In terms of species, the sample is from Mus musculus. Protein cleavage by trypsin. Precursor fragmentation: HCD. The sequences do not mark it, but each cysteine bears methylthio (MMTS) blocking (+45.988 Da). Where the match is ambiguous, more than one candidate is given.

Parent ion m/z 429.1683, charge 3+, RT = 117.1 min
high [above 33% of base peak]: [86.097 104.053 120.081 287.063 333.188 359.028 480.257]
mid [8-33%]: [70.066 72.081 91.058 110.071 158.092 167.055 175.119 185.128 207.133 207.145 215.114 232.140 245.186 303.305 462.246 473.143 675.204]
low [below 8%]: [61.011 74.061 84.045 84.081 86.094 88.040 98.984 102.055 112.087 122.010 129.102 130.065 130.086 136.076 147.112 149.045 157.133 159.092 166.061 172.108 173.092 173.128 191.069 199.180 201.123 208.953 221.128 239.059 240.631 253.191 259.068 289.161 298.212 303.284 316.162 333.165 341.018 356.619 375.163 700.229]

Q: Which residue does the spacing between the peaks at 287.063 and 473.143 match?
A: Gap: 186.080 | Match: tryptophan (W) | Residue mass: 186.079

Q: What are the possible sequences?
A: CHWSDMFTGR
Posterior probability: 99%

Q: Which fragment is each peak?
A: 175.119 y1 +R, 232.140 y2 +G, 333.188 y3 +T, 480.257 y4 +F, 240.631 y4++, 287.063 b2 +CH, 473.143 b3 +W, 675.204 b5 +SD, 158.092 y1-NH3, 215.114 y2-NH3, 316.162 y3-NH3, 462.246 y4-H2O, 122.010 a1, 259.068 a2, 74.061 imm T, 88.040 imm D, 104.053 imm M, 110.071 imm H, 112.087 imm R-NH3, 120.081 imm F, 159.092 imm W

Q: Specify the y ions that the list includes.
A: y1, y2, y3 and y4.

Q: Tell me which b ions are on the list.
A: b2, b3 and b5.

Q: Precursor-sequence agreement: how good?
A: The calculated m/z comes out at 429.1685, for an error of -0.6 ppm.

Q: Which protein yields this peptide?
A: Ran GTPase-activating protein 1 (Rangap1, P46061), residues 82 to 91.